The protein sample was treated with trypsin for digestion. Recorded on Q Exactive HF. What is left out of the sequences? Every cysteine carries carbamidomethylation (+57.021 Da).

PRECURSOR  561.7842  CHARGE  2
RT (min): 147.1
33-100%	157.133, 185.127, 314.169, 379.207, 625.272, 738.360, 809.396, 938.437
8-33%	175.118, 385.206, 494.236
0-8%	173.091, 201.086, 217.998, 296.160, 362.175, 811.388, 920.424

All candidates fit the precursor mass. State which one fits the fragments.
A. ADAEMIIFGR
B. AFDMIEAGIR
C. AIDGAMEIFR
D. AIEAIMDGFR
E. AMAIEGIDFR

Choose D, AIEAIMDGFR. Ion types: b and y; matched: 2 for A, 1 for B, 3 for C, 10 for D and 1 for E.

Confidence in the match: confident, 99%
Marked peaks: a2 (157.13), y3 (379.21), y8 (938.44), y5 (625.27), b2 (185.13), y7 (809.40), b3 (314.17), y6 (738.36), y4 (494.24), y1 (175.12), b4 (385.21), int. EA (201.09), int. EA-CO (173.09), b3-H2O (296.16), y8-H2O (920.42)